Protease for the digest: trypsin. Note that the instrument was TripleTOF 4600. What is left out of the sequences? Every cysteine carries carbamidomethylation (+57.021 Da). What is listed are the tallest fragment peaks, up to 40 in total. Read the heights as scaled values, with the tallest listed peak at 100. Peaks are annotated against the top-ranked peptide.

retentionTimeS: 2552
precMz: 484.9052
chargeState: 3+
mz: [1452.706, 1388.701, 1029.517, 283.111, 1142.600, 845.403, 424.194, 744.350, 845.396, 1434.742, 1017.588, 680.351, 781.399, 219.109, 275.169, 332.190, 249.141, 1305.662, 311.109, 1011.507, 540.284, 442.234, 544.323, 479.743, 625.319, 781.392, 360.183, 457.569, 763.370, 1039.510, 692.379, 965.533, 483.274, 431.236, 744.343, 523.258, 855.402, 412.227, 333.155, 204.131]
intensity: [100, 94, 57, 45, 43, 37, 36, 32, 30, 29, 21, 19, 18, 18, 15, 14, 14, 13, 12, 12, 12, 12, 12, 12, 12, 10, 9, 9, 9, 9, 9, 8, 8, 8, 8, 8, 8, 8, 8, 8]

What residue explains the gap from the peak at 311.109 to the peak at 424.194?
Measured gap 113.085 versus residue mass 113.084: a match to leucine or isoleucine (L/I).

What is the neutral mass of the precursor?
The calculation (m/z − 1.00728) × 3 returns 1451.694 Da.

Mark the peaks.
y(2) 204.131
y(3) 275.169
y(4) 412.227
y(5) 540.284
y(7) 744.343
y(8) 845.396
y(9)²⁺ 479.743
y(10) 1029.517
y(11) 1142.600
y(12) 1305.662
b(2) 311.109
b(3) 424.194
y(5)-NH3 523.258
y(7)-CH4SO 680.351
y(8)-CH4SO 781.399
y(10)-H2O 1011.507
a(2) 283.111
parent 1452.706

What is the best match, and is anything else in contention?
1. M[Oxidation]YIALTGM[Oxidation]QHAGK: 0.99

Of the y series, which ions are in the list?
y2, y3, y4, y5, y7, y8, y9, y10, y11 and y12.